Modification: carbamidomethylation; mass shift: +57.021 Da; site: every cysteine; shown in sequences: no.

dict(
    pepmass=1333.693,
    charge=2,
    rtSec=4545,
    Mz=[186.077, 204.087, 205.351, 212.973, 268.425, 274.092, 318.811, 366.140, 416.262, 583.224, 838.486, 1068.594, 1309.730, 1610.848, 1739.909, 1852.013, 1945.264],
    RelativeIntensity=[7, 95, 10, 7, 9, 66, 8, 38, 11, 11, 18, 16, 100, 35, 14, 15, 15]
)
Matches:
  NSQDGISLIQTAEGALTETHAILQR [probable, 90%]
Formula: C112H188N34O41
Monoisotopic mass: 2665.3671 Da
Bonds covered: 6 of 24
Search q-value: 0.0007
Measured neutral mass: 2665.371 Da
Identified fragments: y3 (416.262), y7 (838.486), y9 (1068.594), y12 (1309.730), y15 (1610.848), y17 (1852.013)

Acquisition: Proteomics-type runs of Bacillus samples. The sample: organism: Bacillus sp. Enzyme: trypsin.